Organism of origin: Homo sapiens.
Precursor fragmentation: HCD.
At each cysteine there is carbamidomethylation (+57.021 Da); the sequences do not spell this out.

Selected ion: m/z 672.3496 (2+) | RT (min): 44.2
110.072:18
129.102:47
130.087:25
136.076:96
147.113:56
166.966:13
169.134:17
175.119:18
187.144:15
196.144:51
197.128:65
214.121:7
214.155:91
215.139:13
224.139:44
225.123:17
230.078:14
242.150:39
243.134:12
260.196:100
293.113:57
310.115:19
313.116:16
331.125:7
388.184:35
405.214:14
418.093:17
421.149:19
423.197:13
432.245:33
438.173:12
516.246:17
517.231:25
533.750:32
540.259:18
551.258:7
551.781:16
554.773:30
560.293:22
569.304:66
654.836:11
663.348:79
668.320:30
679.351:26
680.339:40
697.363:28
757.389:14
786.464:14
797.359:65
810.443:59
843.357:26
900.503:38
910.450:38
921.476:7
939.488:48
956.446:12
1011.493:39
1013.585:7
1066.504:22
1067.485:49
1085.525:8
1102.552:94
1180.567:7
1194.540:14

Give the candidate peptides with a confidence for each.
QLYEIQHGDLK (99%)

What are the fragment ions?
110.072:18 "imm H"
129.102:47 "y1-H2O"
130.087:25 "y1-NH3"
136.076:96 "imm Y"
147.113:56 "y1"
166.966:13 "?"
169.134:17 "?"
175.119:18 "?"
187.144:15 "?"
196.144:51 "?"
197.128:65 "?"
214.121:7 "?"
214.155:91 "a2"
215.139:13 "internal-EI-CO"
224.139:44 "b2-H2O"
225.123:17 "b2-NH3"
230.078:14 "?"
242.150:39 "b2"
243.134:12 "internal-EI"
260.196:100 "y2"
293.113:57 "internal-YE"
310.115:19 "internal-HGD"
313.116:16 "?"
331.125:7 "?"
388.184:35 "b3-NH3"
405.214:14 "b3"
418.093:17 "?"
421.149:19 "?"
423.197:13 "internal-HGDL"
432.245:33 "y4"
438.173:12 "internal-QHGD"
516.246:17 "b4-H2O"
517.231:25 "b4-NH3"
533.750:32 "b9-H2O²⁺"
540.259:18 "?"
551.258:7 "?"
551.781:16 "y9²⁺"
554.773:30 "?"
560.293:22 "?"
569.304:66 "y5"
654.836:11 "?"
663.348:79 "prec-H2O²⁺"
668.320:30 "?"
679.351:26 "y6-H2O"
680.339:40 "y6-NH3"
697.363:28 "y6"
757.389:14 "b6-H2O"
786.464:14 "?"
797.359:65 "?"
810.443:59 "y7"
843.357:26 "?"
900.503:38 "?"
910.450:38 "?"
921.476:7 "y8-H2O"
939.488:48 "y8"
956.446:12 "?"
1011.493:39 "?"
1013.585:7 "?"
1066.504:22 "b9-H2O"
1067.485:49 "b9-NH3"
1085.525:8 "y9-NH3"
1102.552:94 "y9"
1180.567:7 "b10-NH3"
1194.540:14 "?"

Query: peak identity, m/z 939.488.
The ion at m/z 939.488 is y8, corresponding to the last 8 residues (EIQHGDLK), charge 1+.

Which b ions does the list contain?
b2 and b3.